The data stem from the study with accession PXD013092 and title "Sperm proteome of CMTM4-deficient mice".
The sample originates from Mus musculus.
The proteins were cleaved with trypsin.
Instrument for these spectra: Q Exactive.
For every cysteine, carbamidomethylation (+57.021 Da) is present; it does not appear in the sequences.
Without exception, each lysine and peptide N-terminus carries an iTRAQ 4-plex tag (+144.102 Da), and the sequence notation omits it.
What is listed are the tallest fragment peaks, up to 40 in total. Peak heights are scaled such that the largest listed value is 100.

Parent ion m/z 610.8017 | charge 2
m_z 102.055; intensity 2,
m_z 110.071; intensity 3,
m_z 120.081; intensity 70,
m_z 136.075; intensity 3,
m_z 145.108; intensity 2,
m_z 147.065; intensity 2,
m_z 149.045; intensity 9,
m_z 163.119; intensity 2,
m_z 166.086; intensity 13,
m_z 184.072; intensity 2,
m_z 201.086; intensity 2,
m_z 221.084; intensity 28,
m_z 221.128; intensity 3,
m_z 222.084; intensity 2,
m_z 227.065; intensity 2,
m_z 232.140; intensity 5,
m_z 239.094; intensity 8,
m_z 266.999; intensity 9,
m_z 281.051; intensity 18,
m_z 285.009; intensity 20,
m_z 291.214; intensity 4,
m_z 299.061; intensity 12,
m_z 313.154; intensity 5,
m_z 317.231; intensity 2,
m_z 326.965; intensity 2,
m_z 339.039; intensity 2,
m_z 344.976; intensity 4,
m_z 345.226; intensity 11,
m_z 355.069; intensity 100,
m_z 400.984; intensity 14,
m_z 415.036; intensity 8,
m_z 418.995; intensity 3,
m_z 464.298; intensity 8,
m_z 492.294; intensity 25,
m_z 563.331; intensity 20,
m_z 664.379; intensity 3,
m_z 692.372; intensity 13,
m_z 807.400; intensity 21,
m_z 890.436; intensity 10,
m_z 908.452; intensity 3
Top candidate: SLFAEDTFF
Match probability: 0.99
Could also be: none close
Formula: C56[13C]3H81N10[15N]O17 | Calculated mass: 1219.5883 Da | Matched intensity: 45% | Bonds covered: 8 of 8 | From protein: 4-hydroxyphenylpyruvate dioxygenase-like protein (Hpdl, Q8K248) | Location: 329-337 | Protein's organism: Mus musculus | Residues the ladder does not order: none
Explained peaks: F immonium (120.08); b3 (492.29); b6 (807.40); b4 (563.33); y1 (166.09); b5 (692.37); b2 (345.23); b7-18 (890.44); a3 (464.30); y2 (313.15); b1 (232.14); a5 (664.38); b7 (908.45); intact tag (145.11); a2 (317.23); E immonium (102.06); internal-AE (201.09)